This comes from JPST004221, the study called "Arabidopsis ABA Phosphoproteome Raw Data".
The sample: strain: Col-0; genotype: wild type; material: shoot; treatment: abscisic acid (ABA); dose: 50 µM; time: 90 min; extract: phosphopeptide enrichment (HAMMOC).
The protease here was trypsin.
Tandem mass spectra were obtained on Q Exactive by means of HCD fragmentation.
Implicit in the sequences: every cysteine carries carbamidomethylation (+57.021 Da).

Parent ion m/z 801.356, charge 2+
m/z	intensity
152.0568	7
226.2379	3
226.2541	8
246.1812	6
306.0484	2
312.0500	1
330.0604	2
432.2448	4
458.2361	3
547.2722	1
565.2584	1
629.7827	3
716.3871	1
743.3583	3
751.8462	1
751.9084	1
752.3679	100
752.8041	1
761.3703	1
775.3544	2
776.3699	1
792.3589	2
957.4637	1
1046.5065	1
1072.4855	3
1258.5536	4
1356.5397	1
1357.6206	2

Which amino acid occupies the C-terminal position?
Lysine, written K.

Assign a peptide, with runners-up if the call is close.
RVSDTSELS[Phospho]DGEVK, 0.95

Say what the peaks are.
  246.1812 y2
  432.2448 y4
  547.2722 y5
  458.2361 b4
  775.3544 b7
  1356.5397 b12
  1046.5065 y10-98
  957.4637 b9-98
  1072.4855 b10-98
  565.2584 b11-98^2
  1258.5536 b12-98
  629.7827 b12-98^2
  1357.6206 b13-98
  752.3679 precursor-98^2

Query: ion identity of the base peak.
What appears at m/z 752.3679 is precursor-98^2, namely the whole peptide after loss of phosphoric acid.